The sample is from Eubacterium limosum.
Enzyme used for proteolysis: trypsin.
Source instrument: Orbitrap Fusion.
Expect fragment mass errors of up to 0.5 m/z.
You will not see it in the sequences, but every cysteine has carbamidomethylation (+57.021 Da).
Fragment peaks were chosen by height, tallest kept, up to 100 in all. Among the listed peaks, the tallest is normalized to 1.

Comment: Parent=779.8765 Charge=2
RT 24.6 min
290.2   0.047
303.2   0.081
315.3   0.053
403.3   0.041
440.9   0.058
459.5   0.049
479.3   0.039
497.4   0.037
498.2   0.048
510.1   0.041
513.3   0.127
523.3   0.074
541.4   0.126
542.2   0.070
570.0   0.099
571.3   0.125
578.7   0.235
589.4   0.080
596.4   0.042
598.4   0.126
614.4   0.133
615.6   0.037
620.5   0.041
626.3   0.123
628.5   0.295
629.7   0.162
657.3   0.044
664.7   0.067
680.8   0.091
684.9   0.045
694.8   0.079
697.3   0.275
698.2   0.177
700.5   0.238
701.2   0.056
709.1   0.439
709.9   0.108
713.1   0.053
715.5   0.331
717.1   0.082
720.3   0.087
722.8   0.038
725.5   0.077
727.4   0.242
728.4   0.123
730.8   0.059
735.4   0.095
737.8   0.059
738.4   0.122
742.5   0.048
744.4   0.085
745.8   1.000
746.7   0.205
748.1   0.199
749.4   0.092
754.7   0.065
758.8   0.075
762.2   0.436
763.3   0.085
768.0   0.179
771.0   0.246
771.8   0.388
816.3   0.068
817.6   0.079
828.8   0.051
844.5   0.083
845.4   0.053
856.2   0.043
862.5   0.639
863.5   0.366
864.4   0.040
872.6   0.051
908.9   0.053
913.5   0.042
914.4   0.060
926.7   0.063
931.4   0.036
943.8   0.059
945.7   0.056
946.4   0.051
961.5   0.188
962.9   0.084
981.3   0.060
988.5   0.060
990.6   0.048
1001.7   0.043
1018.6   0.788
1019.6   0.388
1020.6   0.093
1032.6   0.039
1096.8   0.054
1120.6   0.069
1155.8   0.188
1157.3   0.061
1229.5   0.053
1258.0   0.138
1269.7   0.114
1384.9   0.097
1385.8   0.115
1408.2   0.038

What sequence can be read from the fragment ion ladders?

Precursor neutral mass is 1557.738 Da (m/z 779.8765, charge state 2+).

Starting from water plus a proton (19.018), the y series reads from the C-terminus:
y2 290.2: +271.2 = a gap that may be D + R (this step gives no order)
y3 403.3: +113.1 = L/I
y5 571.3: +168.0 = a gap that may be A + P (this step gives no order)
y6 628.5: +57.2 = G
y7 715.5: +87.0 = S
y8 862.5: +147.0 = F
y9 961.5: +99.0 = V
y10 1018.6: +57.1 = G
y11 1155.8: +137.2 = H
How far from the last y ion to MH+? 402.9 = unidentified residues

b series (read from the N-terminus; start 1.007, a proton):
b 303.2: +302.2 = unidentified residues
b 541.4: +238.2 = a gap that may be H + T (this step gives no order)
b 598.4: +57.0 = G
b 697.3: +98.9 = V
b 844.5: +147.2 = F
b 931.4: +86.9 = S
b 988.5: +57.1 = G
b 1269.7: +281.2 = unidentified residues
b 1384.9: +115.2 = D
The last b ion falls 155.8 short of MH+ minus water, which corresponds to R

From b 303.2, y 1155.8 and the neutral mass: 100.8 = T

So far the sequence reads <gap 302.2>THGVFSG<gap 168.0>LDR, with masses in place of the unread parts. Mass does not tell L from I, so L stands for either.

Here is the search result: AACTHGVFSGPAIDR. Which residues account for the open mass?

AAC(+57.02) weighs 302.105, for the gap of 302.2.
PA weighs 168.090, for the gap of 168.0.
The whole peptide comes to 1557.736 Da, against 1557.738 measured.

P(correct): 0.99
Peaks accounted for: 1018.6 y10, 862.5 y8, 709.1 y13(2+), 1019.6 y10 iso1, 771.8 precursor-NH3(2+), 863.5 y8 iso1, 715.5 y7, 628.5 y6, 697.3 b7, 771.0 precursor-H2O(2+), 578.7 y11(2+) or b12(2+), 961.5 y9, 1155.8 y11, 629.7 y6 iso1, 513.3 a5, 541.4 b5, 598.4 b6, 571.3 y5, 1269.7 b13, 1384.9 b14, 744.4 y14(2+), 844.5 b8, 303.2 b3, 523.3 b5-H2O, 988.5 b10, 845.4 b8 iso1, 290.2 y2, 913.5 b9-H2O, 403.3 y3, 931.4 b9